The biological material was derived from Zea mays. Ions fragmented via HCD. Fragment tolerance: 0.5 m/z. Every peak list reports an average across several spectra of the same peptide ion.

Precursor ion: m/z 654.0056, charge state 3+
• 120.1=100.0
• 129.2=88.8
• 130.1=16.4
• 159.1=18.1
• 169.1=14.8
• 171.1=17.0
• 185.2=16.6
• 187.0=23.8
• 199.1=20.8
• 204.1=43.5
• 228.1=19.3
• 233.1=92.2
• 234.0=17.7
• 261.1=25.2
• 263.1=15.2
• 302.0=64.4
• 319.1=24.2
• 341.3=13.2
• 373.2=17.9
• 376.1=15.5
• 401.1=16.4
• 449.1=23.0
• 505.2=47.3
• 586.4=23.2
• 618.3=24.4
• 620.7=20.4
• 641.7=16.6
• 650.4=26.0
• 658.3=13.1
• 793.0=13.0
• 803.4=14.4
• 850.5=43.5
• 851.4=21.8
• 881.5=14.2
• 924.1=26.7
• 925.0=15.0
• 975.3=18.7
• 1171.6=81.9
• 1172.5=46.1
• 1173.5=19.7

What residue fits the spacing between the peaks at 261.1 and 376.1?
The peaks are 115.0 apart, matching aspartate (D) with residue mass 115.0.

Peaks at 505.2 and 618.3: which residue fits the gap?
Observed difference: 113.1. Matching residue: leucine or isoleucine (L/I). Residue mass: 113.1.

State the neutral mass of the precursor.
It is 1958.995 Da, since (m/z − 1.00728) × 3 gives that value.

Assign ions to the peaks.
120.1 imm. F
233.1 a2+
129.2 y1-H2O+
1171.6 y12+
505.2 y5+
1172.5 y12+ iso1
204.1 y2+
850.5 y17++
924.1 y18++
650.4 y13++
261.1 b2+
618.3 y6+
319.1 y3+
187.0 y2-NH3+
586.4 y12++
975.3 y10+
401.1 y4-NH3+
376.1 b3+
803.4 y8+
793.0 y16++

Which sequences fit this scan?
IFDADVKPVGDNAISVDGK
Confidence: very high, 99%
Alternative assignments: nothing close